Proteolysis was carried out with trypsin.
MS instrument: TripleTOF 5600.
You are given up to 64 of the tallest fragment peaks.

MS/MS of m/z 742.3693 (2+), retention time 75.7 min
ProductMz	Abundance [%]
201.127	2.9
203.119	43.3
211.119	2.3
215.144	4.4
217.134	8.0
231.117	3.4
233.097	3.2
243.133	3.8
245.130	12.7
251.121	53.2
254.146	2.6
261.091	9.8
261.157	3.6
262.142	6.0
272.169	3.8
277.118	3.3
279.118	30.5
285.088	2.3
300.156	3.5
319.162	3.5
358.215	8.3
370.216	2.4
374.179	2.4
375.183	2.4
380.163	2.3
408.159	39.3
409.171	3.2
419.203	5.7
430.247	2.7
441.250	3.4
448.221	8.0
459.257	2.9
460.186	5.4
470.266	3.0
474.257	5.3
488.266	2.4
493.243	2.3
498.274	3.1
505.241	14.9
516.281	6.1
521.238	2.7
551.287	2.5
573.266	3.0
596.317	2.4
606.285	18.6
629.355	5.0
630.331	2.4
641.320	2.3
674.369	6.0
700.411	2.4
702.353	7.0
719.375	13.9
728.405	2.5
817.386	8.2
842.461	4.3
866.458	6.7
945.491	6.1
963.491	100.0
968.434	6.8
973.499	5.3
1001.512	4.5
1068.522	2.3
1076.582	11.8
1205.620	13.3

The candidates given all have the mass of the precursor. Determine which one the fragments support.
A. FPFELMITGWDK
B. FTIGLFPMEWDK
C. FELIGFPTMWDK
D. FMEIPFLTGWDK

Choose D, FMEIPFLTGWDK.

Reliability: very high, 99%
Assigned peaks: {"262.142": "y2", "448.221": "y3", "505.241": "y4", "606.285": "y5", "719.375": "y6", "866.458": "y7", "963.491": "y8", "1076.582": "y9", "1205.620": "y10", "279.118": "b2", "408.159": "b3", "521.238": "b4", "702.353": "y6-17", "945.491": "y8-18", "251.121": "a2", "380.163": "a3", "217.134": "PF-28 internal", "233.097": "ME-28 internal", "243.133": "EI internal", "245.130": "PF internal", "261.091": "ME internal", "358.215": "IPF internal", "460.186": "TGWD internal", "516.281": "PFLTG internal"}